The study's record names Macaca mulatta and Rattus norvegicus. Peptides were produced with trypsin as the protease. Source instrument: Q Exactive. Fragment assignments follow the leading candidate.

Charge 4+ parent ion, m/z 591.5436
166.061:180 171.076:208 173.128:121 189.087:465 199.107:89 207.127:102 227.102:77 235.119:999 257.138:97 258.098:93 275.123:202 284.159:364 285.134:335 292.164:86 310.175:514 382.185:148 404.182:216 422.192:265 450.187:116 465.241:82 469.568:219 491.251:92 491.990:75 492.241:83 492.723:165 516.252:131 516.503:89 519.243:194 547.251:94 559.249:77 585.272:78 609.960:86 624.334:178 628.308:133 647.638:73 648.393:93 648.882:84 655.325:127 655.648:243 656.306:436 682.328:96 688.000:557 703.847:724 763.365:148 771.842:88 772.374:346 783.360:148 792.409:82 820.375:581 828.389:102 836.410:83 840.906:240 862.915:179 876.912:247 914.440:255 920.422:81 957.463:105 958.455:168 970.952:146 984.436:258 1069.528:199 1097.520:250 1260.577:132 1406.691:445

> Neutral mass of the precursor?
It is 2362.145 Da, since (m/z − 1.00728) × 4 gives that value.

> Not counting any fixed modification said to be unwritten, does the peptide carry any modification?
None to report.

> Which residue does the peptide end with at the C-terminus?
That is lysine (K).

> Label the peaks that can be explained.
- y2, 310.175
- y5, 624.334
- y7, 836.410
- y11++, 655.325
- y12, 1406.691
- y12++, 703.847
- y12+++, 469.568
- y13++, 772.374
- y14++, 840.906
- y15++, 914.440
- y15+++, 609.960
- y16+++, 655.648
- y17+++, 688.000
- y17++++, 516.252
- b2, 189.087
- b8, 957.463
- b17++, 970.952
- b17+++, 647.638
- y2-H2O, 292.164
- y13-H2O++, 763.365
- b2-H2O, 171.076
- b3-H2O, 284.159
- internal-PE-CO, 199.107
- internal-PE, 227.102
- internal-PH, 235.119
- internal-HF-CO, 257.138
- internal-HH, 275.123
- internal-HF, 285.134
- internal-PHF, 382.185
- internal-HFH, 422.192
- internal-PHFH, 519.243
- internal-HFHH, 559.249
- internal-PHFHH, 656.306
- y17++++ 13C, 516.503

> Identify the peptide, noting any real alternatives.
- TSLPHFHHPETSRPDSNIYK (firm, 99%)